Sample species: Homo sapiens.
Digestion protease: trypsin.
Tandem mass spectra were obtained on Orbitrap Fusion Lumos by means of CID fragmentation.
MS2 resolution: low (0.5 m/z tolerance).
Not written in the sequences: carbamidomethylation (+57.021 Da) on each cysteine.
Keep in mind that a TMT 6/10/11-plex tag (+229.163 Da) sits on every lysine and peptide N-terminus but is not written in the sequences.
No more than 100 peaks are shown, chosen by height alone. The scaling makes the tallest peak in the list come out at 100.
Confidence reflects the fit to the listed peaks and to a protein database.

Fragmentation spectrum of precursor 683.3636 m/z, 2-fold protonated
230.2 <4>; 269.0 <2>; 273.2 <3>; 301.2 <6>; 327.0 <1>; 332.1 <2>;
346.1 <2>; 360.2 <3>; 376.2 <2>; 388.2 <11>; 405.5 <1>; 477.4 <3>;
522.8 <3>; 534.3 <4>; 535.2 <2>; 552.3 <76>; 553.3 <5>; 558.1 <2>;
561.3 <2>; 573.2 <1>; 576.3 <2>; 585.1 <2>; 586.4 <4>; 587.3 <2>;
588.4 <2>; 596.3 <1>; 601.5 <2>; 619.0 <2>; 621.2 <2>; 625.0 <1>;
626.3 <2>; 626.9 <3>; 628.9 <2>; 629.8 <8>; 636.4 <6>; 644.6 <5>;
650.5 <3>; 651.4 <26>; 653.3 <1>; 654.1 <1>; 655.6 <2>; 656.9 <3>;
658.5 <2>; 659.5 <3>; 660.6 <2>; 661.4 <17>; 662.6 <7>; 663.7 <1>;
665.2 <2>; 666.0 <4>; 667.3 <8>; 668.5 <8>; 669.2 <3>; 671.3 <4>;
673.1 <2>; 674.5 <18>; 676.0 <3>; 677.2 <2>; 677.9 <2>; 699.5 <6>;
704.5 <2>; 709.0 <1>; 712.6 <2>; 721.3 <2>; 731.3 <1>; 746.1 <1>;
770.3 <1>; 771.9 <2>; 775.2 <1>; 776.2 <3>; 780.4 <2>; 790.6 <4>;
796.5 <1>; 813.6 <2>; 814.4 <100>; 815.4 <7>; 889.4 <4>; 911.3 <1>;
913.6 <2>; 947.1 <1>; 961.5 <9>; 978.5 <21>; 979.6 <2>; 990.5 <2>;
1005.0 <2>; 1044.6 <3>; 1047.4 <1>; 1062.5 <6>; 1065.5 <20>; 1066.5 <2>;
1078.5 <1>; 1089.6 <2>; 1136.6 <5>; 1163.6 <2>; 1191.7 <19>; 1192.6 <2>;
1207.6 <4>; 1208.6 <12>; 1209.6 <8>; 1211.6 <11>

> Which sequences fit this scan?
ASPTLDFTER
Chance of being right: 0.99
Close rivals: none in contention

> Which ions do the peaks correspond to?
- 273.2: a1
- 301.2: b1
- 360.2: a2
- 388.2: b2
- 534.3: y4-H2O
- 552.3: y4
- 553.3: y4 isotope
- 586.4: b4
- 587.3: b4 isotope
- 667.3: y5
- 674.5: parent-H2O(2+)
- 699.5: b5
- 780.4: y6
- 814.4: b6
- 815.4: b6 isotope
- 961.5: b7
- 978.5: y8
- 979.6: y8 isotope
- 1044.6: b8-H2O
- 1062.5: b8
- 1065.5: y9
- 1066.5: y9 isotope
- 1191.7: b9
- 1192.6: b9 isotope

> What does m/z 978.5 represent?
m/z 978.5: y8, the last 8 residues (PTLDFTER), charge 1+.

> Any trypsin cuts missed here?
None were missed.

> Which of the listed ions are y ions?
y4, y5, y6, y8 and y9.

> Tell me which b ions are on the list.
b1, b2, b4, b5, b6, b7, b8 and b9.